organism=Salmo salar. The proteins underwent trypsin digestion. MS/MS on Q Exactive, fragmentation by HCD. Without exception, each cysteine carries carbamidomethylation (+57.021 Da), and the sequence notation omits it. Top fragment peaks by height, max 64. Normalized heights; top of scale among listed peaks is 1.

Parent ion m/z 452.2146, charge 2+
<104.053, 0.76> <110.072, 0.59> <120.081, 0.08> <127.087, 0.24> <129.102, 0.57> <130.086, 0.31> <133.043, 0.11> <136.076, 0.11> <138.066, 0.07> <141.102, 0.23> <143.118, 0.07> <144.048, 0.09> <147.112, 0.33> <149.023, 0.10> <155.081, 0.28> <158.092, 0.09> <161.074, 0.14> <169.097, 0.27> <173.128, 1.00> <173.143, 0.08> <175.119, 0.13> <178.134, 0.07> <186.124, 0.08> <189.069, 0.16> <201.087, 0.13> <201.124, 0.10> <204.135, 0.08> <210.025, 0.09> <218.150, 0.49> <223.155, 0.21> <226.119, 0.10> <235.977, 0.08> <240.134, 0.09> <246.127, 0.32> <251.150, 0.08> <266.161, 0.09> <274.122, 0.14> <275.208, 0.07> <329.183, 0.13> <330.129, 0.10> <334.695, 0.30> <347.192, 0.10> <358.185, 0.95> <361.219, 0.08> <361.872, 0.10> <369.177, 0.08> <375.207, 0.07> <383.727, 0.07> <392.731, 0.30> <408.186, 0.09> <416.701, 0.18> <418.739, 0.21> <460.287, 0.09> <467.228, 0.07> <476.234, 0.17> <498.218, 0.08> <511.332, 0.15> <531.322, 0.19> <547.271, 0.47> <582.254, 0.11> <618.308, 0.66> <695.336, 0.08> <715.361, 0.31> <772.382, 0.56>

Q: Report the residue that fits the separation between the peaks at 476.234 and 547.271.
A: They sit 71.037 apart, and that matches alanine (A) (residue mass 71.037).

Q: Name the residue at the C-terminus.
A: The residue is lysine (K).

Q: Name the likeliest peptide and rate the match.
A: MGPAAEEAK
Est. probability: 0.99

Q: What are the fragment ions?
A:
358.185  y(7)++
104.053  immonium M
618.308  y(6)
129.102  y(1)-H2O
772.382  y(8)
218.150  y(2)
547.271  y(5)
147.112  y(1)
715.361  y(7)
130.086  y(1)-NH3
155.081  GP internal
169.097  PA internal
127.087  GP-CO internal
141.102  PA-CO internal
476.234  y(4)
189.069  b(2)
161.074  a(2)
201.087  AE internal
329.183  y(3)-H2O
330.129  AEE internal
226.119  GPA internal
201.124  y(2)-NH3
347.192  y(3)
240.134  PAA internal
498.218  PAAEE internal
369.177  PAAE internal

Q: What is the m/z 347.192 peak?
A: That's y(3) at m/z 347.192, in other words the last 3 residues (EAK), charge 1+.

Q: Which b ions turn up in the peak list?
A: b2.

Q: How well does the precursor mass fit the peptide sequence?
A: By calculation the m/z is 452.2157, which means an error of -2.3 ppm.

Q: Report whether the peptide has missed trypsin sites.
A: Missed sites: 0.